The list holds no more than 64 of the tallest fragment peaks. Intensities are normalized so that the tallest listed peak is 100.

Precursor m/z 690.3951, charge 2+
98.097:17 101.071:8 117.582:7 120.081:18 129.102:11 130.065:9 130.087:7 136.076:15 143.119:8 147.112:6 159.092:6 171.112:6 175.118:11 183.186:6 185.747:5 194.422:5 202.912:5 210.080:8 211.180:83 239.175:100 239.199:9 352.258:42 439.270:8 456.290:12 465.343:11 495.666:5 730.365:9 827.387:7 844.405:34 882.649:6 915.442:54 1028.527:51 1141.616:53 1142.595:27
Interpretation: (+26.02)-LVILANNC(+57.02)PALR, fairly confident, 85% or other, doubtful, 15%
Modifications: an acetaldehyde adduct on the N-terminus and carbamidomethylation on C8
Monoisotopic mass: 1378.7755 Da
Intensity explained: 70%
Bond coverage: 7 of 11
Order not fixed by the main ion series: L1-V2, N7-C8, P9-L11
What each peak is: 175.118 y1 | 211.180 a2 | 239.175 b2 | 352.258 b3 | 456.290 y4 | 465.343 b4 | 730.365 y6 | 827.387 y7-NH3 | 844.405 y7 | 915.442 y8 | 1028.527 y9 | 1141.616 y10

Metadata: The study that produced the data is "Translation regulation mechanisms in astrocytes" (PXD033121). Source organism: Mus musculus. Cleaved with trypsin. The measurements used Q Exactive HF as the mass spectrometer and HCD for fragmentation.